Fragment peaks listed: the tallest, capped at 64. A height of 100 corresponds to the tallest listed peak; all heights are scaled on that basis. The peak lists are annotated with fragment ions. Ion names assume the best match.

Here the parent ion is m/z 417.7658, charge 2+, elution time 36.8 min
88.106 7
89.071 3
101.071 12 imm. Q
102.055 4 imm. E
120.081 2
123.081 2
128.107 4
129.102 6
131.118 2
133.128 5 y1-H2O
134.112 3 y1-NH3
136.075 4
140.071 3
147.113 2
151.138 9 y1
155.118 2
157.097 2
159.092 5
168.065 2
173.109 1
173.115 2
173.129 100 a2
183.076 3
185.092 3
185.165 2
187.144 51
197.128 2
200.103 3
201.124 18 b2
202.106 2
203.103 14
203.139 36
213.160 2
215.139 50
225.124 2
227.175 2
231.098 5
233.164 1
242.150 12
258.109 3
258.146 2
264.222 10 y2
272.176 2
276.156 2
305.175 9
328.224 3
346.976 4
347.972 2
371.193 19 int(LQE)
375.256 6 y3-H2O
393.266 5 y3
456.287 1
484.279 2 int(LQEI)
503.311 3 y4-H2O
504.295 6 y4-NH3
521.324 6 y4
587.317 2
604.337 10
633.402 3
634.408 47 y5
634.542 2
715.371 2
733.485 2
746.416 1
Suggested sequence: TVLQEIK[Label:2H(4)] [0.80] / TVLQELK[Label:2H(4)] [0.20]

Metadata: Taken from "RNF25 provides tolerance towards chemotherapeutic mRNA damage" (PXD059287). Organism: Homo sapiens. Sample details: strain: HAP1; material: cells; dose: 5 µM; time: 4 hours; extract: diGly (ubiquitin remnant) peptide enrichment. Digest: trypsin. Instrument: Q Exactive Plus, HCD.